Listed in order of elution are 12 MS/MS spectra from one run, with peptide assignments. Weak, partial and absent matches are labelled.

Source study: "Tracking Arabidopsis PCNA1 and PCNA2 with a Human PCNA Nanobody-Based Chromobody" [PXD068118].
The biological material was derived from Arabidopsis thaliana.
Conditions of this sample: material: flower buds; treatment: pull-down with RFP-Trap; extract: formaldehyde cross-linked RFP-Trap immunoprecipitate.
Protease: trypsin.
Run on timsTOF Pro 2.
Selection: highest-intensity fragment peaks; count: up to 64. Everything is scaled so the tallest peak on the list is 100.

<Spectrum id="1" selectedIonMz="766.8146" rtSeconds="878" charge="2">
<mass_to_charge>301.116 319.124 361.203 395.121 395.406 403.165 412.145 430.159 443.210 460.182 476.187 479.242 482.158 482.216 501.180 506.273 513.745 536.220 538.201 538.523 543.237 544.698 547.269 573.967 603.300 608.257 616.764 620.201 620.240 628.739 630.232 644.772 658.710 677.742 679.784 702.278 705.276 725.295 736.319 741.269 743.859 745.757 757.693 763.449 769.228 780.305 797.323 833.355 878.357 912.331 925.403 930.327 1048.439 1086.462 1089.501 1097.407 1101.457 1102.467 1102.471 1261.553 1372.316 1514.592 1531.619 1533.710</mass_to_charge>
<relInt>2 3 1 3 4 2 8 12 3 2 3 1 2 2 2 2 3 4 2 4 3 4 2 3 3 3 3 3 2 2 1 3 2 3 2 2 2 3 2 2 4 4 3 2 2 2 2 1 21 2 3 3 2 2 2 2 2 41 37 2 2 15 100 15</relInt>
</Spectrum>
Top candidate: ENGQ[Deamidated]PQN[Deamidated]C[Carbamidomethyl]GGQWR
Match probability: 0.50
Lower-ranked matches: EN[Deamidated]GQPQN[Deamidated]C[Carbamidomethyl]GGQWR - 0.45
Same sequence; the site is what is uncertain.
Interpreted peaks (top candidate): 361.203: y2, 603.300: y5, 878.357: y7, 616.764: y10^2+, 301.116: b3, 430.159: b4, 930.327: b8, 1086.462: y9-NH3, 608.257: y10-NH3^2+, 412.145: b4-H2O, 912.331: b8-H2O

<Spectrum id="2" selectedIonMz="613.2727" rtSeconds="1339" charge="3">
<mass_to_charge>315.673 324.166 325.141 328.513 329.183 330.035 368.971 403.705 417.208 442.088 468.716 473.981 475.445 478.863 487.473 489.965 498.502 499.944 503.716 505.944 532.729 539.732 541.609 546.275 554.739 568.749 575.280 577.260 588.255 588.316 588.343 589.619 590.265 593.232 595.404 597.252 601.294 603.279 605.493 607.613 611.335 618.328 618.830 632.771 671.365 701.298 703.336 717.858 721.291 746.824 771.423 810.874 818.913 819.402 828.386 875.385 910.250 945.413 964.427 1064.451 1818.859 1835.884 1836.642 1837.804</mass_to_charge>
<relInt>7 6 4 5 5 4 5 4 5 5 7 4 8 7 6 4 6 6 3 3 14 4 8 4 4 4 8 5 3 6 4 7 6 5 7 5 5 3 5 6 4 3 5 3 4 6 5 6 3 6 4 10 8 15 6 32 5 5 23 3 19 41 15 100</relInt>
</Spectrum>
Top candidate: AM[Oxidation]KDAIEGMN[Deamidated]GQDLDGR
Match probability: 0.35
Lower-ranked matches: AMKDAIEGM[Oxidation]N[Deamidated]GQDLDGR - 0.20
Same sequence; the site is what is uncertain.
Interpreted peaks (top candidate): 575.280: y5, 703.336: y6, 875.385: y8, 503.716: y9^2+, 539.732: b10^2+, 945.413: b9-H2O, 1837.804: prec

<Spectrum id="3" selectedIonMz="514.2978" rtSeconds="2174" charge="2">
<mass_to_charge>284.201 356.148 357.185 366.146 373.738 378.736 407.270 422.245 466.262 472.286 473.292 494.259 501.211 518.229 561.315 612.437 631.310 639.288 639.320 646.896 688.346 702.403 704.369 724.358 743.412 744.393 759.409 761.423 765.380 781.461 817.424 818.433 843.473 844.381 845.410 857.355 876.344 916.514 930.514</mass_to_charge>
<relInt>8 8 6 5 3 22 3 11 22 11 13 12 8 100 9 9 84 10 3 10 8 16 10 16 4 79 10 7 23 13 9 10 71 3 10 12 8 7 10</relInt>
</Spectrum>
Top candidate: AIVLIGNN[Deamidated]GR
Match probability: 0.55
Lower-ranked matches: AIVLIGN[Deamidated]NGR - 0.10
Same sequence; the site is what is uncertain.
Interpreted peaks (top candidate): 518.229: y5, 631.310: y6, 744.393: y7, 843.473: y8, 422.245: y8^2+, 284.201: b3, 501.211: y5-NH3

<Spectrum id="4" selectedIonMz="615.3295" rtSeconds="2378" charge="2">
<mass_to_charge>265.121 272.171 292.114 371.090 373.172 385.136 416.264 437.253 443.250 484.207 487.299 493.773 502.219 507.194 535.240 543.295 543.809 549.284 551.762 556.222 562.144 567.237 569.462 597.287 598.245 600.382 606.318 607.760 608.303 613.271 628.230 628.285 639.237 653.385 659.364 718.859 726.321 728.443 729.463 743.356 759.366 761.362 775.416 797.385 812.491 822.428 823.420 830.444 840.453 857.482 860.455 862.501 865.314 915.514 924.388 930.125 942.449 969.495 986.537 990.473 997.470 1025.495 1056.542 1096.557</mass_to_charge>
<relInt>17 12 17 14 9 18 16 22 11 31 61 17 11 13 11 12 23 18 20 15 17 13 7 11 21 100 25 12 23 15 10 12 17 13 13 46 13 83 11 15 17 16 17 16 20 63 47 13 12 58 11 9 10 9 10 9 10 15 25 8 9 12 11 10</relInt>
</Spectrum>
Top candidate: GSVEEQLAQLR
Match probability: 0.99
Interpreted peaks: 416.264: y3, 487.299: y4, 600.382: y5, 728.443: y6, 857.482: y7, 986.537: y8, 493.773: y8^2+, 543.295: y9^2+, 373.172: b4, 502.219: b5, 743.356: b7, 942.449: b9, 840.453: y7-NH3, 969.495: y8-NH3, 484.207: b5-H2O, 726.321: b7-NH3, 606.318: prec-H2O^2+

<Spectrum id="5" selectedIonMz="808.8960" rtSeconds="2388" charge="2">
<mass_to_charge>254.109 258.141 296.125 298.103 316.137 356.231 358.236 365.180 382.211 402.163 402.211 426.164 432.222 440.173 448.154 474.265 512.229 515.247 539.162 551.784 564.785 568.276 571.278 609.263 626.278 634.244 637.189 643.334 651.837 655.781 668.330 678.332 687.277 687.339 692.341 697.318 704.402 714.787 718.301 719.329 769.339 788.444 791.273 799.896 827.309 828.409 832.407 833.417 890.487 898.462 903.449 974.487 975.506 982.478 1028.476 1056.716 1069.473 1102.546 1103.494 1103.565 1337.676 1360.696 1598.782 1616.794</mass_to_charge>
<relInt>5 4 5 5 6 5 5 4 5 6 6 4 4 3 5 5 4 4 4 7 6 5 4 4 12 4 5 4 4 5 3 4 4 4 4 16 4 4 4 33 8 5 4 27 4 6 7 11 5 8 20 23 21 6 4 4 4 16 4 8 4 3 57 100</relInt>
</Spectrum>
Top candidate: QN[Deamidated]ASLQAAITDAEQR
Match probability: 0.98
Interpreted peaks: 432.222: y3, 719.329: y6, 832.407: y7, 903.449: y8, 974.487: y9, 1102.546: y10, 551.784: y10^2+, 651.837: y12^2+, 402.163: b4, 515.247: b5, 898.462: b9, 643.334: y12-NH3^2+, 298.103: b3-NH3, 626.278: b6-NH3, 697.318: b7-NH3, 982.478: b10-NH3, 799.896: prec-H2O^2+, 1616.794: prec

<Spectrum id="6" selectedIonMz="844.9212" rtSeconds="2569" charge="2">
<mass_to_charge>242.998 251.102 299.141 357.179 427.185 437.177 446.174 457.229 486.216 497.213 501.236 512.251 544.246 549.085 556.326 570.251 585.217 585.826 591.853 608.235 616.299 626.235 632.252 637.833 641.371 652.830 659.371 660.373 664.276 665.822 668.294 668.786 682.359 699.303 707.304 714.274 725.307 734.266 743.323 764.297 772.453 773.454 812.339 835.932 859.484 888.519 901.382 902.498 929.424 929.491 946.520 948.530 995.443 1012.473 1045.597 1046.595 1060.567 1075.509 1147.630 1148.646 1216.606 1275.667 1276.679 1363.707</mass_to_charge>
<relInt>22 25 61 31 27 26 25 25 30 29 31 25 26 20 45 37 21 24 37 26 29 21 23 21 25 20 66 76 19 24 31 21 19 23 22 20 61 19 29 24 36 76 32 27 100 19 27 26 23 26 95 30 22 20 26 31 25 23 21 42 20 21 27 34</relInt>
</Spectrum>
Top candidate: YYSETVSSLNN[Deamidated]VLAK
Match probability: 0.45
Lower-ranked matches: YYSETVSSLN[Deamidated]NVLAK - 0.30
Same sequence; the site is what is uncertain.
Interpreted peaks (top candidate): 659.371: y6, 772.453: y7, 859.484: y8, 946.520: y9, 1045.597: y10, 1275.667: y12, 743.323: b6, 929.491: y9-NH3, 626.235: b5-H2O, 725.307: b6-H2O, 812.339: b7-H2O, 1012.473: b9-H2O, 299.141: a2, 1046.595: y10 iso1, 1276.679: y12 iso1

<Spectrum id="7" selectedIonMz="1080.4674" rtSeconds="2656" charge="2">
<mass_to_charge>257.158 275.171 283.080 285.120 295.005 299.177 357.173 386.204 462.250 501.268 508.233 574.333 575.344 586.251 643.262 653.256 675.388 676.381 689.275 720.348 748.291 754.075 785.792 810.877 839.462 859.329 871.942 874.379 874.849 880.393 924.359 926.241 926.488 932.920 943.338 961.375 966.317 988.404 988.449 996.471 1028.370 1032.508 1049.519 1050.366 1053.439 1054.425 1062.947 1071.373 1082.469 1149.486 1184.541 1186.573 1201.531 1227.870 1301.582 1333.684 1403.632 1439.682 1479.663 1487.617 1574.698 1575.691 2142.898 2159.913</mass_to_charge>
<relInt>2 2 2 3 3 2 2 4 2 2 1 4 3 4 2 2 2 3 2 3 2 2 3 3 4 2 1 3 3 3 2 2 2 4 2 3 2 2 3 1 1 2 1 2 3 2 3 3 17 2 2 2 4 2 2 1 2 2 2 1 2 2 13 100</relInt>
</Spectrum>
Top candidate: GGADLGN[Deamidated]GDTTC[Carbamidomethyl]DSYTLWQK
Match probability: 0.70
Interpreted peaks: 275.171: y2, 574.333: y4, 675.388: y5, 1301.582: y10, 1574.698: y13, 586.251: b7, 643.262: b8, 859.329: b10, 257.158: y2-H2O, 2159.913: prec, 1575.691: y13 iso1

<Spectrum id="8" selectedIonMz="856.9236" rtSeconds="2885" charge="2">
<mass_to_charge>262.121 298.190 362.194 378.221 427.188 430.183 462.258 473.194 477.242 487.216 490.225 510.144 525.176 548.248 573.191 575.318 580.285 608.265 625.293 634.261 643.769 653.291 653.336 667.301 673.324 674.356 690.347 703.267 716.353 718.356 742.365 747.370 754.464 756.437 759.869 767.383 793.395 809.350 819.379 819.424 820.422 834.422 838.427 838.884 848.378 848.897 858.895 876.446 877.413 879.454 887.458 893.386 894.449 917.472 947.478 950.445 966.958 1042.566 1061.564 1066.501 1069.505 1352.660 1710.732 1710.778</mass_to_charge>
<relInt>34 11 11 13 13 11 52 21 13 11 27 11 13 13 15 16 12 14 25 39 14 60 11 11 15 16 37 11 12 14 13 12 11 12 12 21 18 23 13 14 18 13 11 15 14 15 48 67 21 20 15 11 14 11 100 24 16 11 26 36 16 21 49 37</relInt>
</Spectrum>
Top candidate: FNVEYIAGGATQN[Deamidated]SIK
Match probability: 0.60
Interpreted peaks: 462.258: y4, 819.424: y8, 876.446: y9, 947.478: y10, 1352.660: y13, 262.121: b2, 490.225: b4, 653.291: b5, 894.449: b8, 1042.566: y11-H2O, 473.194: b4-NH3, 877.413: b8-NH3

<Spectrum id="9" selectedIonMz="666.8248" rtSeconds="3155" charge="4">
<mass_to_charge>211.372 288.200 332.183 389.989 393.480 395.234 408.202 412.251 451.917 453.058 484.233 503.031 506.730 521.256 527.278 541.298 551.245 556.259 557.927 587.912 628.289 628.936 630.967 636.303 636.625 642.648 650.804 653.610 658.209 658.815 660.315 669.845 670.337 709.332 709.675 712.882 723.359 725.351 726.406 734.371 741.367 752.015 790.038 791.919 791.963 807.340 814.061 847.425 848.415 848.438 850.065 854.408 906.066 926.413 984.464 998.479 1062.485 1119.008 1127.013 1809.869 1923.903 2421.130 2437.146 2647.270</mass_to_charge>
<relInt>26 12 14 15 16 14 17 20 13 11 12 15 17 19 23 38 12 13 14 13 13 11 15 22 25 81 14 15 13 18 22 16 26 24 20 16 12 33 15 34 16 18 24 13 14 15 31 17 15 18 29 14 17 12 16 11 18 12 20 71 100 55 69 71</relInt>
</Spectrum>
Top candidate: VQALEEANNDLEN[Deamidated]KIQDWYDKK
Match probability: 0.55
Lower-ranked matches: VQALEEANNDLENKIQ[Deamidated]DWYDKK - 0.30
Same sequence; the site is what is uncertain.
Interpreted peaks (top candidate): 854.408: y6, 669.845: y10^2+, 734.371: y11^2+, 848.415: y13^2+, 1809.869: y14, 1923.903: y15, 1062.485: y17^2+, 1127.013: y18^2+, 2437.146: y20, 412.251: b4, 541.298: b5, 670.337: b6, 741.367: b7, 725.351: y11-H2O^2+, 395.234: b4-NH3, 723.359: b7-H2O

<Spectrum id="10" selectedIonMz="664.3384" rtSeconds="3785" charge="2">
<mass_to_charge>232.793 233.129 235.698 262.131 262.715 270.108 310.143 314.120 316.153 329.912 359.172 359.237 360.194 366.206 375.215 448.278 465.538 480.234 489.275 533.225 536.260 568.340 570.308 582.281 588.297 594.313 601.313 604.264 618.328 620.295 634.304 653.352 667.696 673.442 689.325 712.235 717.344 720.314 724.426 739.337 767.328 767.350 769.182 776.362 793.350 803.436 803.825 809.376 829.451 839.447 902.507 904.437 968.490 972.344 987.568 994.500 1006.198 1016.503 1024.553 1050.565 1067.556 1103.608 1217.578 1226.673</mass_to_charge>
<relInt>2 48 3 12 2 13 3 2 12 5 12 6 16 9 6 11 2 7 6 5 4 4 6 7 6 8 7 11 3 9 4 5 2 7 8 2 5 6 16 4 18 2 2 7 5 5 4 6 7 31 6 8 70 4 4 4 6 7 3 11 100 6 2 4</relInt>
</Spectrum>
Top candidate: [Delta:H(2)C(2)]-AYVEDYLITSK
Match probability: 0.85
Interpreted peaks: 448.278: y4, 724.426: y6, 839.447: y7, 968.490: y8, 1067.556: y9, 360.194: b3, 604.264: b5, 767.328: b6, 233.129: a2, 739.337: a6

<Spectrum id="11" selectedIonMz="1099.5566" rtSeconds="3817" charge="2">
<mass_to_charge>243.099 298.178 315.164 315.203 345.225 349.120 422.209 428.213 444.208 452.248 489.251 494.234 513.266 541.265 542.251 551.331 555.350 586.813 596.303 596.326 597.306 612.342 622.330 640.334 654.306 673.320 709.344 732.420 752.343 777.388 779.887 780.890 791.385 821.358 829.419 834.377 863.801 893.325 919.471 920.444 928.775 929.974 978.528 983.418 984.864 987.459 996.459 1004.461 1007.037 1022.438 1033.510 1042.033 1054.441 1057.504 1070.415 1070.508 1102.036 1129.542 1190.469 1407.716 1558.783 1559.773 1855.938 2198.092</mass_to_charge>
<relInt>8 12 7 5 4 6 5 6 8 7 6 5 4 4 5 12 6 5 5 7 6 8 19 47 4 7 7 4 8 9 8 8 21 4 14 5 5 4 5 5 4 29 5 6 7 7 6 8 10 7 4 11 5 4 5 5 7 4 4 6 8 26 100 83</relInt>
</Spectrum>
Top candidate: N[Deamidated]AGVPTVPGSDGLLQSTEEAVR
Match probability: 0.60
Interpreted peaks: 345.225: y3, 791.385: y7, 1558.783: y15, 779.887: y15^2+, 829.419: y16^2+, 1855.938: y18, 1042.033: y21^2+, 541.265: b6, 640.334: b7, 996.459: b11, 1407.716: b15, 919.471: y18-H2O^2+, 1033.510: y21-NH3^2+, 422.209: b5-H2O, 622.330: b7-H2O, 777.388: b9-NH3, 513.266: a6, 2198.092: prec, 298.178: VPT internal, 452.248: PTVPG internal

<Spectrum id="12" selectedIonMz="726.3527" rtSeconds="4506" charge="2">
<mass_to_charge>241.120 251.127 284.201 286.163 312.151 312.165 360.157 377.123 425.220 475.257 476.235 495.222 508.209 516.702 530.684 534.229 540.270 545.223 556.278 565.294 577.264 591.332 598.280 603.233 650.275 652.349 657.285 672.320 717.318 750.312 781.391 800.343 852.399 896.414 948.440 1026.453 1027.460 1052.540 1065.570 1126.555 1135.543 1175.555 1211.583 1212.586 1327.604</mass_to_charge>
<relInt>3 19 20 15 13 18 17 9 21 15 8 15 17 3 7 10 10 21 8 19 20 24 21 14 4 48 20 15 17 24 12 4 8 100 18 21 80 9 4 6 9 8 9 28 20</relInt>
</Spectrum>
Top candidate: [Delta:H(2)C(2)]-VDALMDEINFMK
Match probability: 0.85
Interpreted peaks: 425.220: y3, 652.349: y5, 781.391: y6, 896.414: y7, 1211.583: y10, 241.120: b2, 312.151: b3, 556.278: b5, 800.343: b7, 1027.460: b9, 360.157: LMD internal